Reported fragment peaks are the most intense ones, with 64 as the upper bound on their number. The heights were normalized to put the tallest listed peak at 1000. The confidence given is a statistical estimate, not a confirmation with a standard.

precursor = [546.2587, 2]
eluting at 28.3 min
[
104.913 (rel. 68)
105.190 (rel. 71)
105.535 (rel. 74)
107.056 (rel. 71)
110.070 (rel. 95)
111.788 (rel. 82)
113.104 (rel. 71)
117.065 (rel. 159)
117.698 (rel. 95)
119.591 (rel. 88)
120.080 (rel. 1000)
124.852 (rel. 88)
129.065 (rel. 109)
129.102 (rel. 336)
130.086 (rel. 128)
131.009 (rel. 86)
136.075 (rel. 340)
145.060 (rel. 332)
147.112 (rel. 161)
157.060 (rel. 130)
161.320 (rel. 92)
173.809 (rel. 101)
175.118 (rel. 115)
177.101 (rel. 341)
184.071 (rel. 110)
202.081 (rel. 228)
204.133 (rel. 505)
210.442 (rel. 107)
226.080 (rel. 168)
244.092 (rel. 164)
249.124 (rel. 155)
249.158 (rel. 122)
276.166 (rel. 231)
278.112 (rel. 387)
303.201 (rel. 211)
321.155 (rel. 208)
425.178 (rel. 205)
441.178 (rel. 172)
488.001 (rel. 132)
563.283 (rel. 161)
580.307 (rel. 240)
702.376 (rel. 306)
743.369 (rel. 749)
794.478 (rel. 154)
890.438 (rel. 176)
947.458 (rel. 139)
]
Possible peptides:
1) SGGFYNYVGK (firm)
Elemental formula: C51H70N12O15
Monoisotopic mass: 1090.5084 Da
Specificity: one end was not made by the enzyme
Stretches of unproven order: S1-G2, N6-Y7
Fragment ions:
a2	117.065
imm F	120.080
y1-H2O	129.102
y1-NH3	130.086
imm Y	136.075
b2	145.060
y1	147.112
b3-H2O	184.071
b3	202.081
y2	204.133
YN internal	278.112
y3	303.201
FYN internal	425.178
YNY internal	441.178
y5-NH3	563.283
y5	580.307
y6	743.369
y7	890.438
y8	947.458

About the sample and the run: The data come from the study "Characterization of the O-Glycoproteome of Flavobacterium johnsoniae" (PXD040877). Organism of origin: Flavobacterium johnsoniae UW101. Sample details: strain: UW101; material: soluble fraction; extract: SDS-PAGE gel bands, trypsin digest. Protease: trypsin. Source instrument: Orbitrap Fusion Lumos.